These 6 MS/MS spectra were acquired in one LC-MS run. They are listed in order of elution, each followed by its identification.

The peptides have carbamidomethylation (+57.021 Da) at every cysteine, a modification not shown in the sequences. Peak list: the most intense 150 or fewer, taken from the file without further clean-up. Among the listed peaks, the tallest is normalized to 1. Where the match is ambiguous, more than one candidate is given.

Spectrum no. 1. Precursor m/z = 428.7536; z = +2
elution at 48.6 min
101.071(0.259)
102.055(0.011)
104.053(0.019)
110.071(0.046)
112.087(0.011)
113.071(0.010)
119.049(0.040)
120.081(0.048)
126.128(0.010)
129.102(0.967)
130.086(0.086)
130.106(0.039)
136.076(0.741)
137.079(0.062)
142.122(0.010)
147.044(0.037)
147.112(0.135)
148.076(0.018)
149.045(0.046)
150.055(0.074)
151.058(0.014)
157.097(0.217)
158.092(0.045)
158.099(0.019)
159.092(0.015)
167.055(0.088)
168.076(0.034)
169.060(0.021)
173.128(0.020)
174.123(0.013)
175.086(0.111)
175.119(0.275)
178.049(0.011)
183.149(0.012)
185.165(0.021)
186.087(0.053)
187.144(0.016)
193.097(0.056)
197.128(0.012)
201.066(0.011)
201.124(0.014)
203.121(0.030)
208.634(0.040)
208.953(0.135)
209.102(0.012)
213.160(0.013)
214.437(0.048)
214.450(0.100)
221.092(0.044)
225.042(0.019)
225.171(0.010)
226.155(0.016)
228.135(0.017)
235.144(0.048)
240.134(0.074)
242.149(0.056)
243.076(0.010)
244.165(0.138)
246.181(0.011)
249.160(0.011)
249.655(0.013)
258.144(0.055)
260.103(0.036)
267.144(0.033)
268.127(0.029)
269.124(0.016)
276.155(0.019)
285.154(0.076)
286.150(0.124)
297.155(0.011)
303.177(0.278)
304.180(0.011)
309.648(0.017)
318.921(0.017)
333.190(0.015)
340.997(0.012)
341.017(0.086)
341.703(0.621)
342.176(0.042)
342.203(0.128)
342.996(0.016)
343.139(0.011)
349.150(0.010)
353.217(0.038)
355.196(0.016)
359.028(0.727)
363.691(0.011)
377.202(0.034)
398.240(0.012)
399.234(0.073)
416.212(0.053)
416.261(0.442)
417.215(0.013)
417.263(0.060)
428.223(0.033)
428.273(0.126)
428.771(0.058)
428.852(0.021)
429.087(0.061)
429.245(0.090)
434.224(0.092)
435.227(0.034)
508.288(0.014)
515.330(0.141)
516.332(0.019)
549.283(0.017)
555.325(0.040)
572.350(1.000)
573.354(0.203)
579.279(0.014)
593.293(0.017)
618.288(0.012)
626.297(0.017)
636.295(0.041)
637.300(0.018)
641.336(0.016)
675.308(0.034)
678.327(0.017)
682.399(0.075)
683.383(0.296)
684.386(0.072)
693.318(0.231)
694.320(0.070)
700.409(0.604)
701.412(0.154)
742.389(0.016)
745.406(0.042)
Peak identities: {"101.071": "immonium Q", "112.087": "immonium R-NH3", "129.102": "a2", "130.106": "a2 isotope", "157.097": "b2", "158.092": "y1-NH3", "158.099": "b2 isotope", "175.119": "y1", "185.165": "int VL-CO", "186.087": "int QG", "213.160": "int VL", "228.135": "int VQ", "242.149": "int LQ", "249.655": "y4-NH3^2+", "267.144": "b3-H2O", "268.127": "b3-NH3", "285.154": "b3", "286.150": "y2-NH3", "303.177": "y2", "304.180": "y2 isotope", "342.176": "b4", "398.240": "int QGVL", "399.234": "y3-NH3", "416.261": "y3", "417.263": "y3 isotope", "515.330": "y4", "516.332": "y4 isotope", "555.325": "y5-NH3", "572.350": "y5", "573.354": "y5 isotope", "683.383": "y6-NH3", "684.386": "y6-NH3 isotope", "700.409": "y6", "701.412": "y6 isotope"}
Likeliest peptide: GVQGVLQR (confident)
Monoisotopic mass: 855.4926 Da
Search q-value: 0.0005

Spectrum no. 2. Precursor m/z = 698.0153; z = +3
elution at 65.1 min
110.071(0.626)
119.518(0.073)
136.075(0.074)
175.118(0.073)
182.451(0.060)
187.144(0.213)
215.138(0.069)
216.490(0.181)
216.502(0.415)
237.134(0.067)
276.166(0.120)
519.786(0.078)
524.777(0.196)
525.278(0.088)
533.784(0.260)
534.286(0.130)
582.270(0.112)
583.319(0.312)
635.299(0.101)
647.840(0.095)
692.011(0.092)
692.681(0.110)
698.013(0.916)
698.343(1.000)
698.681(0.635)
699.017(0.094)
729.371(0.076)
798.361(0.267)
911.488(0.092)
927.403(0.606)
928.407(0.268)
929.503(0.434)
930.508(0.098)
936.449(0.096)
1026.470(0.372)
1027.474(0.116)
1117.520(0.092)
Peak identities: {"110.071": "immonium H", "136.075": "immonium Y", "175.118": "y1", "187.144": "int IT-CO", "215.138": "int IT", "237.134": "int HV", "276.166": "y2", "524.777": "b10-H2O^2+", "525.278": "b10-H2O^2+ isotope", "533.784": "b10^2+", "534.286": "b10^2+ isotope", "582.270": "y9^2+", "583.319": "b11^2+", "635.299": "y5", "647.840": "b12^2+", "692.011": "p-H2O^3+", "698.013": "p^3+", "698.343": "p^3+ isotope", "698.681": "p^3+ 2nd isotope", "699.017": "p^3+ 3rd isotope", "729.371": "b13^2+", "798.361": "y6", "911.488": "b9-H2O", "927.403": "y7", "928.407": "y7 isotope", "929.503": "b9", "930.508": "b9 isotope", "1026.470": "y8", "1027.474": "y8 isotope"}
Likeliest peptide: ERGITIATSHVEYETETR (fairly confident)
Monoisotopic mass: 2091.0233 Da
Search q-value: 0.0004

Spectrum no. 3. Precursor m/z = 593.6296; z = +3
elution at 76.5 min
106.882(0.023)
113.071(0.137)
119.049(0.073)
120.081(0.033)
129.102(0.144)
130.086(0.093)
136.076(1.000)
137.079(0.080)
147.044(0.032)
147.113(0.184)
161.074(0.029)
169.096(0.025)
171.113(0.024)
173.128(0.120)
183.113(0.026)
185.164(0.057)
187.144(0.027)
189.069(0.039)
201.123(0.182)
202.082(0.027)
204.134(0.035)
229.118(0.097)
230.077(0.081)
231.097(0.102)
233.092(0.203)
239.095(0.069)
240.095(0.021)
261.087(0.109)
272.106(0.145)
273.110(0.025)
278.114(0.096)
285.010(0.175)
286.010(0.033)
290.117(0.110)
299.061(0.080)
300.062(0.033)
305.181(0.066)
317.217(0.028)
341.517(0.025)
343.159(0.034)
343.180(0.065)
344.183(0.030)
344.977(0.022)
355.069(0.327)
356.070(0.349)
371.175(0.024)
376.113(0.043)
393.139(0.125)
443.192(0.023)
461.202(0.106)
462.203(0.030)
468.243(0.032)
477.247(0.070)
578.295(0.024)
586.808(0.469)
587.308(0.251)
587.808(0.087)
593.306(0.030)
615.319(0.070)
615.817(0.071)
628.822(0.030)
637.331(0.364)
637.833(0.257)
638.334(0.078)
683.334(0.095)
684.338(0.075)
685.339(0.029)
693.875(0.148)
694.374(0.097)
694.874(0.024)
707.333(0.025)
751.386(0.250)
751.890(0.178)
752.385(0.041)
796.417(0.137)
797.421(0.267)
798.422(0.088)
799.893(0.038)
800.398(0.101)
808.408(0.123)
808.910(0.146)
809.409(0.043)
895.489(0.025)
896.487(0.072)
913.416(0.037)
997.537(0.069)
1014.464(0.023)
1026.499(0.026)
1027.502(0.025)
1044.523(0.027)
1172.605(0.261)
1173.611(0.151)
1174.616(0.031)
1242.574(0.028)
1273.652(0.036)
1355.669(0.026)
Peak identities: {"129.102": "y1-H2O", "130.086": "y1-NH3", "136.076": "immonium Y", "137.079": "immonium Y isotope", "147.113": "y1", "169.096": "int PA", "171.113": "int GI", "201.123": "int DI-CO", "202.082": "int ND-CO", "229.118": "int DI", "230.077": "int ND", "261.087": "b2-NH3", "278.114": "b2", "317.217": "y3", "343.159": "int NDI", "376.113": "b3-NH3", "393.139": "b3", "477.247": "y4", "578.295": "b10-H2O^2+", "586.808": "y10^2+", "587.308": "y10^2+ isotope", "587.808": "y10^2+ 2nd isotope", "628.822": "y11-NH3^2+", "637.331": "y11^2+", "637.833": "y11^2+ isotope", "638.334": "y11^2+ 2nd isotope", "693.875": "y12^2+", "694.374": "y12^2+ isotope", "694.874": "y12^2+ 2nd isotope", "751.386": "y13^2+", "751.890": "y13^2+ isotope", "752.385": "y13^2+ 2nd isotope", "799.893": "y14-NH3^2+", "808.408": "y14^2+", "808.910": "y14^2+ isotope", "809.409": "y14^2+ 2nd isotope", "1172.605": "y10", "1173.611": "y10 isotope", "1174.616": "y10 2nd isotope", "1273.652": "y11"}
Likeliest peptide: YNDITPALREECGIK (confident)
Monoisotopic mass: 1777.8669 Da
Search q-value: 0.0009

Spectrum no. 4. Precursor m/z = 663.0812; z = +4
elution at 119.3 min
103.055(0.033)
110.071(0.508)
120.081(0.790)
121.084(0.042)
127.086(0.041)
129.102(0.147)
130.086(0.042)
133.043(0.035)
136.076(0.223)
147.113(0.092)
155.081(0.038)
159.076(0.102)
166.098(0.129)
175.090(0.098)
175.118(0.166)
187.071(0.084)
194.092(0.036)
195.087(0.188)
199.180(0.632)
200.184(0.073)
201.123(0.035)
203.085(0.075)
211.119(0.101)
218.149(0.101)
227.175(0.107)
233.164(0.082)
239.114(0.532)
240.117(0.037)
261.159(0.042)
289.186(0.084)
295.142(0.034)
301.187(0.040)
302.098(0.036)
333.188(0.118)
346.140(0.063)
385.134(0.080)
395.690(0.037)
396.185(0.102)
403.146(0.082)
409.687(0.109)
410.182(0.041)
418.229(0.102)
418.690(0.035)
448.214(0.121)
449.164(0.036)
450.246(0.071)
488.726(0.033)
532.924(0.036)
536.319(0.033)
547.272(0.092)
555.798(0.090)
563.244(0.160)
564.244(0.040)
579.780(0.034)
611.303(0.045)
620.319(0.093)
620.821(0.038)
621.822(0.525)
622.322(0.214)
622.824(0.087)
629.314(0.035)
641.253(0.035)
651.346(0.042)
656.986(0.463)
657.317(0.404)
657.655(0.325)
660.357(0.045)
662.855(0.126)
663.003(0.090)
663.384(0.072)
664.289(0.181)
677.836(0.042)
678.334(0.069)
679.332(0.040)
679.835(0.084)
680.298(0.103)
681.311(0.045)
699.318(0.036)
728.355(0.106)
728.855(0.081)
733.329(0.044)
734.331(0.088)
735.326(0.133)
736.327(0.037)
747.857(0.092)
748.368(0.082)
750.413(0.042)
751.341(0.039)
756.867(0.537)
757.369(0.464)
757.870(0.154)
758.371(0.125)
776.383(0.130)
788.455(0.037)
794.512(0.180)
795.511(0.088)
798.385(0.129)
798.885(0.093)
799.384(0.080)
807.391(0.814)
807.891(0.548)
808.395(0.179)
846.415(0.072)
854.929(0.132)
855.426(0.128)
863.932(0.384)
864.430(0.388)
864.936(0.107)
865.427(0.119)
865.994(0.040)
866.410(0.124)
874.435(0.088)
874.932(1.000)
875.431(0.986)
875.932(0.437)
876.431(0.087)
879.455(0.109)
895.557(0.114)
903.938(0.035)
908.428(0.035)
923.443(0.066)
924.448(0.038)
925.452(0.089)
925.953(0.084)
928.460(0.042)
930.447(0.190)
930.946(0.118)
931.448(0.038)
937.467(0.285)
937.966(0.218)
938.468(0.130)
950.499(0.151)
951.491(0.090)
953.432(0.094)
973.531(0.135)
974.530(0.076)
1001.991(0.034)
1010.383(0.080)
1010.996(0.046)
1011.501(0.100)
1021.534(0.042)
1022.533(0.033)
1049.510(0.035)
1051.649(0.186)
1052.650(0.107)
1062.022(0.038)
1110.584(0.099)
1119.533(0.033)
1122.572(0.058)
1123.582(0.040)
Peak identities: {"110.071": "immonium H", "120.081": "immonium F", "121.084": "immonium F isotope", "129.102": "y1-H2O", "130.086": "y1-NH3", "147.113": "y1", "159.076": "int TG", "187.071": "int GE", "195.087": "int HG", "199.180": "a2", "200.184": "a2 isotope", "201.123": "y2-NH3", "218.149": "y2", "227.175": "b2", "233.164": "int FL-CO", "261.159": "int FL", "289.186": "y3", "295.142": "int FF", "302.098": "int GED", "403.146": "int GEDT", "418.229": "y4", "450.246": "y8-NH3^2+", "547.272": "y5", "555.798": "y10^2+", "611.303": "b6-H2O", "620.319": "y11^2+", "620.821": "y11^2+ isotope", "629.314": "b6", "660.357": "y6", "677.836": "y12^2+", "728.355": "y13^2+", "728.855": "y13^2+ isotope", "747.857": "y14-H2O^2+", "756.867": "y14^2+", "757.369": "y14^2+ isotope", "757.870": "y14^2+ 2nd isotope", "758.371": "y14^2+ 3rd isotope", "776.383": "b7", "788.455": "y7", "798.385": "y15-H2O^2+", "798.885": "y15-H2O^2+ isotope", "799.384": "y15-H2O^2+ 2nd isotope", "807.391": "y15^2+", "807.891": "y15^2+ isotope", "808.395": "y15^2+ 2nd isotope", "854.929": "y16-H2O^2+", "855.426": "y16-H2O^2+ isotope", "863.932": "y16^2+", "864.430": "y16^2+ isotope", "864.936": "y16^2+ 2nd isotope", "923.443": "b8", "924.448": "b8 isotope", "928.460": "y17-H2O^2+", "937.467": "y17^2+", "937.966": "y17^2+ isotope", "938.468": "y17^2+ 2nd isotope", "973.531": "y9", "974.530": "y9 isotope", "1001.991": "y18-H2O^2+", "1010.996": "y18^2+", "1011.501": "y18^2+ isotope", "1110.584": "y10"}
Likeliest peptide: LIGEDTFFLTGTDEHGQKIEEAAK (confident)
Monoisotopic mass: 2648.2970 Da
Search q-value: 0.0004

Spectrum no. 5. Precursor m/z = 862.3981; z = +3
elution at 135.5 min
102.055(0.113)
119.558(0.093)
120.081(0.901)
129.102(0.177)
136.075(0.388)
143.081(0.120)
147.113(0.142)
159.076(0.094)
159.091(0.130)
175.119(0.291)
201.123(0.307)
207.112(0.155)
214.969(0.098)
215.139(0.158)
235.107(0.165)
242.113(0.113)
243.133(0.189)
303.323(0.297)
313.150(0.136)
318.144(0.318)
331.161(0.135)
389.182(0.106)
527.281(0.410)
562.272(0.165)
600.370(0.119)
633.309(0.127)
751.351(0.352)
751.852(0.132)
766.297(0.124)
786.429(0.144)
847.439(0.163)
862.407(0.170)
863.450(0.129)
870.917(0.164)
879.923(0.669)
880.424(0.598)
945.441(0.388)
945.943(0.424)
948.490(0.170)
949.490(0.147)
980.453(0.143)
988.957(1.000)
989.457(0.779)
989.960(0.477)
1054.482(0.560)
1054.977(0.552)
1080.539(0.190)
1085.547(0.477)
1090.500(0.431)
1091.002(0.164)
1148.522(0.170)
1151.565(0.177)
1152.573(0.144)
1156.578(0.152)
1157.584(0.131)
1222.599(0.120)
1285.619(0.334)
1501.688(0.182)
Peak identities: {"102.055": "immonium E", "120.081": "immonium F", "143.081": "int AA", "175.119": "y1", "201.123": "int SI", "207.112": "a2", "215.139": "int TL", "235.107": "b2", "318.144": "b3-H2O", "331.161": "int STAA", "389.182": "b4-H2O", "562.272": "y5", "633.309": "y6", "751.351": "y14^2+", "751.852": "y14^2+ isotope", "847.439": "y8", "870.917": "y17-H2O^2+", "879.923": "y17^2+", "880.424": "y17^2+ isotope", "945.441": "y18^2+", "945.943": "y18^2+ isotope", "948.490": "y9", "949.490": "y9 isotope", "980.453": "y19-NH3^2+", "988.957": "y19^2+", "989.457": "y19^2+ isotope", "989.960": "y19^2+ 2nd isotope", "1054.482": "y20^2+", "1054.977": "y20^2+ isotope", "1085.547": "y10", "1156.578": "y11", "1157.584": "y11 isotope", "1285.619": "y12", "1501.688": "y14"}
Likeliest peptide: FSTAAMSMGSISEEAHTTLAAAMNR (confident)
Monoisotopic mass: 2584.1720 Da
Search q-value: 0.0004

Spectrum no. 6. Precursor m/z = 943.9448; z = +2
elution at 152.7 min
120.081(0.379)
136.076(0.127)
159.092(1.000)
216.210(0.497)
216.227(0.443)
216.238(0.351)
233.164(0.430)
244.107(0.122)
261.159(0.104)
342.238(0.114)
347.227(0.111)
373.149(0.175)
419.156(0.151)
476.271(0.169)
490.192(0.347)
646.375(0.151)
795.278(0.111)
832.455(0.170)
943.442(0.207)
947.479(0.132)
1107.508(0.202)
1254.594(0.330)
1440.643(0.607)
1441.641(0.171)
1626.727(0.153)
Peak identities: {"120.081": "immonium F", "159.092": "immonium W", "233.164": "a2", "244.107": "int WG", "261.159": "b2", "347.227": "y3", "373.149": "int WGE", "476.271": "y4", "646.375": "y6", "832.455": "y7", "947.479": "y8", "1107.508": "y9", "1440.643": "y12", "1441.641": "y12 isotope", "1626.727": "y13"}
Likeliest peptide: FLWGEFCDWGIELSK (confident)
Monoisotopic mass: 1885.8709 Da
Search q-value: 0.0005

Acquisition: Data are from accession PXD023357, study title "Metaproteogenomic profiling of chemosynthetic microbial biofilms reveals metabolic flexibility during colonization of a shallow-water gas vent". The sample: organism: microbial mat metagenome (Epsilon- and Gammaproteobacteria); material: filamentous microbial biofilm; setting: shallow-water marine gas vent, about 3 m depth; extract: total protein, Laemmli buffer and urea, in-gel trypsin digest; method: label-free nanoLC-MS/MS, C18, Q Exactive HF, data-dependent acquisition. Protein digestion was performed with trypsin.